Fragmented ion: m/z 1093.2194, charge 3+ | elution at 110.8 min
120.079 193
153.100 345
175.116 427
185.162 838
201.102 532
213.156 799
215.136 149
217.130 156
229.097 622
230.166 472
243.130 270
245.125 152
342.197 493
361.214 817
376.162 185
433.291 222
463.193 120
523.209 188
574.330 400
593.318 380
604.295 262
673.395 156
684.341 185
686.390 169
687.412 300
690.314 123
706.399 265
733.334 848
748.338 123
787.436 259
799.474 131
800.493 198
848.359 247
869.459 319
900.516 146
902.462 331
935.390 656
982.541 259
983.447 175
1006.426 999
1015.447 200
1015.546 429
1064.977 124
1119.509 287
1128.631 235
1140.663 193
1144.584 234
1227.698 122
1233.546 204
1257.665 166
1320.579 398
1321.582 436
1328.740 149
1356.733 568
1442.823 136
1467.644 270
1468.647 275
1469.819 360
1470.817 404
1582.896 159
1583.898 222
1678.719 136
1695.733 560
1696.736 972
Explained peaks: 175.116 = y_1; 361.214 = y_3; 604.295 = y_5; 733.334 = y_6; 848.359 = y_7; 935.390 = y_8; 1006.426 = y_9; 1119.509 = y_10; 1233.546 = y_11; 1320.579 = y_12; 1467.644 = y_13; 1695.733 = y_15; 213.156 = b_2; 342.197 = b_3; 684.341 = b_6; 1140.663 = b_8; 1227.698 = b_9; 1356.733 = b_10; 1469.819 = b_11; 1582.896 = b_12; 1678.719 = y_15-NH3; 185.162 = a_2; 1328.740 = a_10; 201.102 = int. PM-CO; 215.136 = int. LE-CO; 229.097 = int. PM; 243.130 = int. LE; 376.162 = int. PMF; 463.193 = int. PMFS; 574.330 = int. K(+229.16)SE; 673.395 = int. VK(+229.16)SE; 686.390 = int. DNVK(+229.16); 687.412 = int. K(+229.16)SEI; 690.314 = int. PMFSNL; 120.079 = immonium F; 230.166 = whole tag; 1321.582 = y_12 M+1; 1468.647 = y_13 M+1; 1470.817 = b_11 M+1; 1583.898 = b_12 M+1; 1696.736 = y_15 M+1
Proposed sequence: VLELDNVK(+229.16)SEIIPMFSNLASDEQDSVR
ID confidence: 0.99
Mods: a TMT 6/10/11-plex tag on K8; Elemental formula: C139[13C]4H234N35[15N]O49S; Precursor error: -11.8 ppm; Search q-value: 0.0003; Protein: Serine/threonine-protein phosphatase 2A 65 kDa regulatory subunit A alpha isoform (Ppp2r1a, Q76MZ3); Residues: 195-221; Species: Mus musculus; Measured neutral mass: 3276.636 Da

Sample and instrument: The sample analysed here came from Mus musculus. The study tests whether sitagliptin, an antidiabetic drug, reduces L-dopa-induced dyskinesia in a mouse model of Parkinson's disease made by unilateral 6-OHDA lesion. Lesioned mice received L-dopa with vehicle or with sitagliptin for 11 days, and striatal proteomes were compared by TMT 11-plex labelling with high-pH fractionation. Sample conditions: run type: fraction series; material: striatum; mixed conditions: vehicle + L-dopa and sitagliptin + L-dopa; fraction: fraction 05. Proteins were cut into peptides with trypsin. Spectra from Orbitrap Exploris 240, fragmentation method HCD.